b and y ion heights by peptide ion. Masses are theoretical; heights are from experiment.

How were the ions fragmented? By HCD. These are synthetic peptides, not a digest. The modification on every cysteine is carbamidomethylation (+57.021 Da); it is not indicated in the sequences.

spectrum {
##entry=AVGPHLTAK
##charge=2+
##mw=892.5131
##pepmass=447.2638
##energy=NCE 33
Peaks
- 147.113 | 290 = y1
- 171.113 | 310 = b2
- 218.150 | 100 = y2
- 228.134 | 70 = b3
- 285.174 | 210 = y5 2+
- 319.198 | 170 = y3
- 333.700 | 240 = y6 2+
- 362.211 | 699 = y7 2+
- 411.745 | 220 = y8 2+
- 432.282 | 200 = y4
- 462.246 | 70 = b5
- 569.341 | 280 = y5
- 575.330 | 50 = b6
- 666.393 | 210 = y6
- 676.378 | 90 = b7
- 723.415 | 999 = y7
- 747.415 | 50 = b8
- 822.483 | 50 = y8
}

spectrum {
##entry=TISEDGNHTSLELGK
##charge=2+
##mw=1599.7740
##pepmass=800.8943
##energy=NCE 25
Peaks
- 147.113 | 57 = y1
- 204.134 | 218 = y2
- 215.139 | 172 = b2
- 302.171 | 46 = b3
- 317.218 | 218 = y3
- 446.261 | 80 = y4
- 528.278 | 69 = y10 2+
- 546.241 | 46 = b5
- 559.345 | 11 = y5
- 585.791 | 57 = y11 2+
- 642.789 | 23 = b12 2+
- 646.377 | 80 = y6
- 650.312 | 57 = y12 2+
- 693.828 | 999 = y13 2+
- 747.425 | 80 = y7
- 750.370 | 11 = y14 2+
- 854.364 | 80 = b8
- 884.484 | 69 = y8
- 955.412 | 46 = b9
- 998.527 | 46 = y9
- 1055.548 | 161 = y10
- 1155.528 | 46 = b11
- 1170.575 | 92 = y11
- 1284.570 | 184 = b12
- 1299.618 | 34 = y12
- 1386.650 | 321 = y13
- 1397.654 | 149 = b13
- 1454.676 | 46 = b14
}

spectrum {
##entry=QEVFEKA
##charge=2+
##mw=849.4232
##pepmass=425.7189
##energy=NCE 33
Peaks
- 218.150 | 999 = y2
- 258.108 | 190 = b2
- 297.168 | 80 = y5 2+
- 347.193 | 310 = y3
- 357.177 | 110 = b3
- 381.195 | 300 = b6 2+
- 494.261 | 739 = y4
- 593.329 | 250 = y5
}

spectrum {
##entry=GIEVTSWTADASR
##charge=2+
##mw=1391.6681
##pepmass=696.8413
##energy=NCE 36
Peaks
- 171.113 | 759 = b2
- 175.119 | 150 = y1
- 262.151 | 50 = y2
- 300.155 | 490 = b3
- 333.188 | 539 = y3
- 399.224 | 20 = b4
- 448.215 | 120 = y4
- 500.271 | 30 = b5
- 519.252 | 200 = y5
- 620.300 | 500 = y6
- 806.379 | 460 = y7
- 893.411 | 649 = y8
- 994.459 | 999 = y9
- 1093.527 | 290 = y10
- 1222.570 | 150 = y11
}

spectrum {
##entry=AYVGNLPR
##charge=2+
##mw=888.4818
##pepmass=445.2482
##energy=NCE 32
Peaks
- 175.119 | 30 = y1
- 235.108 | 330 = b2
- 272.172 | 110 = y2
- 328.198 | 10 = y6 2+
- 334.176 | 10 = b3
- 385.256 | 50 = y3
- 499.299 | 100 = y4
- 556.320 | 939 = y5
- 655.389 | 999 = y6
- 818.452 | 30 = y7
}

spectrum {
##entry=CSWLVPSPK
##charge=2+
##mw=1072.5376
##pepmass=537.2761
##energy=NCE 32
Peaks
- 147.113 | 140 = y1
- 244.166 | 519 = y2
- 248.070 | 350 = b2
- 331.198 | 110 = y3
- 413.745 | 10 = y7 2+
- 428.250 | 999 = y4
- 434.149 | 320 = b3
- 527.319 | 470 = y5
- 547.233 | 100 = b4
- 640.403 | 440 = y6
- 646.302 | 20 = b5
- 826.482 | 420 = y7
- 913.514 | 150 = y8
}

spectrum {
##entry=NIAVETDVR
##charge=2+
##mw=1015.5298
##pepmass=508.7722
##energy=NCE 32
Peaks
- 175.119 | 80 = y1
- 228.134 | 340 = b2
- 274.187 | 440 = y2
- 299.171 | 170 = b3
- 389.214 | 10 = y3
- 490.262 | 90 = y4
- 619.305 | 210 = y5
- 718.373 | 330 = y6
- 789.410 | 999 = y7
}

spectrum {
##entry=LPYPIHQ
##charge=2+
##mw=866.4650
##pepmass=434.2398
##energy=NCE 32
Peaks
- 147.076 | 280 = y1
- 211.144 | 160 = b2
- 247.640 | 50 = y4 2+
- 284.135 | 779 = y2
- 374.207 | 50 = b3
- 377.698 | 370 = y6 2+
- 397.219 | 80 = y3
- 471.260 | 50 = b4
- 494.272 | 999 = y4
- 657.336 | 390 = y5
- 754.388 | 190 = y6
}

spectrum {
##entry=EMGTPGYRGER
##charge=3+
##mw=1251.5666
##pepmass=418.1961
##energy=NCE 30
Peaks
- 175.119 | 80 = y1
- 361.183 | 20 = y3
- 369.188 | 70 = y6 2+
- 417.714 | 999 = y7 2+
- 468.238 | 50 = y8 2+
- 496.749 | 509 = y9 2+
- 562.269 | 50 = y10 2+
}

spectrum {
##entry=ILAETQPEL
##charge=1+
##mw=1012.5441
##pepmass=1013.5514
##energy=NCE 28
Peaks
- 227.175 | 210 = b2
- 261.145 | 60 = y2
- 298.213 | 210 = b3
- 358.197 | 999 = y3
- 427.255 | 330 = b4
- 486.256 | 130 = y4
- 528.303 | 190 = b5
- 587.304 | 40 = y5
- 656.361 | 649 = b6
- 753.414 | 30 = b7
- 787.383 | 40 = y7
- 882.457 | 40 = b8
}

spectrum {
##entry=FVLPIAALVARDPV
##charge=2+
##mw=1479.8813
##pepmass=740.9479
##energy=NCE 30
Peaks
- 215.139 | 200 = y2
- 330.166 | 40 = y3
- 360.228 | 100 = b3
- 457.281 | 10 = b4
- 486.267 | 80 = y4
- 557.304 | 210 = y5
- 561.338 | 410 = y11 2+
- 570.365 | 10 = b5
- 641.402 | 20 = b6
- 656.373 | 260 = y6
- 712.439 | 40 = b7
- 769.457 | 210 = y7
- 825.523 | 10 = b8
- 840.494 | 280 = y8
- 911.531 | 470 = y9
- 1024.615 | 100 = y10
- 1121.668 | 999 = y11
- 1151.730 | 20 = b11
- 1266.757 | 60 = b12
}

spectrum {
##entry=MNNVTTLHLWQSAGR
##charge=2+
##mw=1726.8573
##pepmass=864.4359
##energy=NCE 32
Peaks
- 175.119 | 110 = y1
- 232.140 | 110 = y2
- 246.091 | 549 = b2
- 303.178 | 50 = y3
- 360.134 | 589 = b3
- 390.210 | 170 = y4
- 459.202 | 140 = b4
- 477.749 | 90 = y8 2+
- 518.268 | 210 = y5
- 584.815 | 50 = y10 2+
- 635.339 | 130 = y11 2+
- 661.297 | 50 = b6
- 684.873 | 50 = y12 2+
- 704.347 | 529 = y6
- 741.894 | 80 = y13 2+
- 798.916 | 80 = y14 2+
- 817.432 | 509 = y7
- 911.440 | 100 = b8
- 954.490 | 999 = y8
- 1024.524 | 100 = b9
- 1067.574 | 350 = y9
- 1168.622 | 360 = y10
- 1210.604 | 50 = b10
- 1269.670 | 859 = y11
- 1368.738 | 110 = y12
- 1496.731 | 50 = b13
}